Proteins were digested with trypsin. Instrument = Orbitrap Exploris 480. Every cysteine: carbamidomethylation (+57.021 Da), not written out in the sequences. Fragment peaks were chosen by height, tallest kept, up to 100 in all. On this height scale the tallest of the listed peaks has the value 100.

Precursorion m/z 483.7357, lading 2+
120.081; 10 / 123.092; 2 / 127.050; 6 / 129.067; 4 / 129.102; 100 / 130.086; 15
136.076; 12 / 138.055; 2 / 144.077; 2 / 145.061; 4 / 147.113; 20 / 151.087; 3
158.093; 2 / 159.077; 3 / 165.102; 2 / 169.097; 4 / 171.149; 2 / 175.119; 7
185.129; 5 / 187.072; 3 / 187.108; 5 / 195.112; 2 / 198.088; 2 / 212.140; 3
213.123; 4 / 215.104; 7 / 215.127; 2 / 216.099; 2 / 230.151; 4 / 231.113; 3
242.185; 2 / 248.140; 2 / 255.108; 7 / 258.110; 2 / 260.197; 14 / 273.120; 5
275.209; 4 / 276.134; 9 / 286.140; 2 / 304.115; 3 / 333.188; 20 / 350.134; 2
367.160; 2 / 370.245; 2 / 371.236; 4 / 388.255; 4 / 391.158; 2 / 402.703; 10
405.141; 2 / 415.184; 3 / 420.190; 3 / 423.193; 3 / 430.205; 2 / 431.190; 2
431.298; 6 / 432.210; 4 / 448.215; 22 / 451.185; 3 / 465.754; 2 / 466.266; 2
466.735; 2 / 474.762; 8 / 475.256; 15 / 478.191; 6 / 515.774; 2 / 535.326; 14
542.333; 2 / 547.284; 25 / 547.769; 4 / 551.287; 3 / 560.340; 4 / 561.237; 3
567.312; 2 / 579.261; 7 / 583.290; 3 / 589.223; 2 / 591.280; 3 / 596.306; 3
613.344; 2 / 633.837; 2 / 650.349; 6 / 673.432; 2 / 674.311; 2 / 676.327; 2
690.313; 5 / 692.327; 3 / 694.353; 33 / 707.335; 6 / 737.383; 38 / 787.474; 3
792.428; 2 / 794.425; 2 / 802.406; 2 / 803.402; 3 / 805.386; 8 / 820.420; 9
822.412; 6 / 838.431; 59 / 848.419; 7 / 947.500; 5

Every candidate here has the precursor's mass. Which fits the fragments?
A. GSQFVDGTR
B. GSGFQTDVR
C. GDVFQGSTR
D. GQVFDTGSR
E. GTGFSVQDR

GSQFVDGTR, listed as A.

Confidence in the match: confident
Assignments:
* 694.353 = y6
* 547.284 = y5
* 448.215 = y4
* 333.188 = y3
* 120.081 = imm. F
* 402.703 = y7-H2O²⁺
* 805.386 = y7-NH3
* 255.108 = b3-H2O
* 175.119 = y1
* 822.412 = y7
* 127.050 = b2-H2O
* 273.120 = b3
* 145.061 = b2
* 420.190 = b4
* 216.099 = y4-NH3²⁺
* 431.190 = y4-NH3
* 158.093 = y1-NH3
* 430.205 = y4-H2O
Probably mixed in: KTSDFQLK/2 at m/z 483.77, with y1 147.113, b2 230.151, y2 260.197, y3 388.255, b4 432.210, y4 535.326, y5 650.349, b6 707.335, y6 737.383, b7 820.420, y7 838.431